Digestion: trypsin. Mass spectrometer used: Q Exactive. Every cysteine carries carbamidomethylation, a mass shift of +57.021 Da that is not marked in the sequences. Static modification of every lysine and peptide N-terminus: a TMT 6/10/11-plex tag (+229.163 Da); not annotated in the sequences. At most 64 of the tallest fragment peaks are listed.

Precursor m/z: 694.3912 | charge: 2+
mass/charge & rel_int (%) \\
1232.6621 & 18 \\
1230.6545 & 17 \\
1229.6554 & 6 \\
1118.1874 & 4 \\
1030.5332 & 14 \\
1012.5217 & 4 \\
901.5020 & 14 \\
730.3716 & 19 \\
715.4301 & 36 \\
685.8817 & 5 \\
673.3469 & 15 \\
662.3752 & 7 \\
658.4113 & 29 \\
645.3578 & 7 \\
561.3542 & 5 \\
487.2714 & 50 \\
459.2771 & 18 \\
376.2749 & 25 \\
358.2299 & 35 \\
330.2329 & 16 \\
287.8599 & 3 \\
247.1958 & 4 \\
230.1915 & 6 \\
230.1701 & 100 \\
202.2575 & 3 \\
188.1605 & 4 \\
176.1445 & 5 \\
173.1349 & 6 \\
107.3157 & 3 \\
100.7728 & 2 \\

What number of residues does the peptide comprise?
Residues: 8.

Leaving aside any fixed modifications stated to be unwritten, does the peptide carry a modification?
None to report.

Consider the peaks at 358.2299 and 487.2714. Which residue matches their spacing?
That is a gap of 129.0415, so it matches glutamate (E) (residue mass 129.0426).

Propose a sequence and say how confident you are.
#1 QEWGPGQK	0.99

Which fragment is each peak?
230.17 → intact tag
330.23 → a1
358.23 → b1
376.27 → y1
459.28 → a2
487.27 → b2
561.35 → y3
645.36 → a3
658.41 → y4
673.35 → b3
685.88 → precursor-17^2+
715.43 → y5
730.37 → b4
901.50 → y6
1012.52 → b7
1030.53 → y7

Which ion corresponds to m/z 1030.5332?
The ion y7 accounts for m/z 1030.5332: the last 7 residues (EWGPGQK), charge 1+.

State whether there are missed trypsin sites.
There are none.